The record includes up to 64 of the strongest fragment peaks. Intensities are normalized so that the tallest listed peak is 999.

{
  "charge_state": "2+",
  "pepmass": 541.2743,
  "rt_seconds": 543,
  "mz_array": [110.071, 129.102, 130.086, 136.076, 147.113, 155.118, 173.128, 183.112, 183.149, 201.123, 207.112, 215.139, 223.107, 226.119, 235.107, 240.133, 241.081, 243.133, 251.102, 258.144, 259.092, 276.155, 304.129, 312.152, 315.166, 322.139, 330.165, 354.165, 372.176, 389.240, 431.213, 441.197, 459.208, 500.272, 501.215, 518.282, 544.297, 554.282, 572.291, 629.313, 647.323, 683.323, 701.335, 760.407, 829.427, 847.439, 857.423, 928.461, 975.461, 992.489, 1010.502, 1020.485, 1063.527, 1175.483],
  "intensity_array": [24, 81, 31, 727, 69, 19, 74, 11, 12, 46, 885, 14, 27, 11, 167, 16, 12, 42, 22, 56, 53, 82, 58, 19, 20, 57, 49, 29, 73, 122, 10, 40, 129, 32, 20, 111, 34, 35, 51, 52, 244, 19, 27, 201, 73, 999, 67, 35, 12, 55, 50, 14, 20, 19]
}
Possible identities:
1. ELSETLDFK, moderate, 65%
Peak assignments:
y1-18: 129.10
y1-17: 130.09
y1: 147.11
a2: 215.14
b2: 243.13
b3-18: 312.15
b3: 330.17
a4: 431.21
b4-18: 441.20
b4: 459.21

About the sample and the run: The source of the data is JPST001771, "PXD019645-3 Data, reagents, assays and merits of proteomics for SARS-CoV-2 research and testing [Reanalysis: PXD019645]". Conditions of this sample: material: cells. Digested with trypsin. Acquisition was done on Orbitrap Fusion Lumos.